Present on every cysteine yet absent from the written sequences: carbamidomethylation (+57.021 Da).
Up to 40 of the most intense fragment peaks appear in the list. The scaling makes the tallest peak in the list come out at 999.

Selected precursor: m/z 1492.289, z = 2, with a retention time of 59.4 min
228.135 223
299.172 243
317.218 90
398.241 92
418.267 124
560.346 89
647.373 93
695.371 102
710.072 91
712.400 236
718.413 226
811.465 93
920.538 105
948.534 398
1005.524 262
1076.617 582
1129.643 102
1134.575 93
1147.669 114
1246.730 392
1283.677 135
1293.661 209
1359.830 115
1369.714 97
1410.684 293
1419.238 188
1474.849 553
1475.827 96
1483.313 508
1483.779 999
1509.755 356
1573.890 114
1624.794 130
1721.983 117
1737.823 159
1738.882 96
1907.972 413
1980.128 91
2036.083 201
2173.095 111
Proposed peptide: NLAVSQVVHKAVLDVFEEGTEASAATAVK, 0.99
Monoisotopic mass: 2982.5662 Da
Explained intensity: 94%
Backbone bonds with an ion: 22 of 28
From protein: Alpha-1-antichymotrypsin (SERPINA3, P01011)
Precursor neutral mass: 2982.563 Da
Stretches of unproven order: N1-L2, S5-V7, F16-E17, T20-E21
Peaks accounted for:
  317.22 y3
  418.27 y4
  560.35 y6
  647.37 y7
  718.41 y8
  1005.52 y11
  1134.58 y12
  1410.68 y14
  1509.76 y15
  1624.79 y16
  1737.82 y17
  1907.97 y19
  2173.10 y21
  1293.66 y25^2+
  228.14 b2
  299.17 b3
  398.24 b4
  712.40 b7
  811.47 b8
  948.53 b9
  1076.62 b10
  1147.67 b11
  1246.73 b12
  1359.83 b13
  1474.85 b14
  1573.89 b15
  2036.08 b19
  1283.68 b25^2+
  1369.71 b27^2+
  1419.24 b28^2+
  695.37 b7-17
  1129.64 b11-18
  920.54 a9
  1483.31 precursor-18^2+
  1483.78 precursor-17^2+

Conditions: Sample origin: Homo sapiens. The proteins were cleaved with trypsin. Acquired with HCD fragmentation.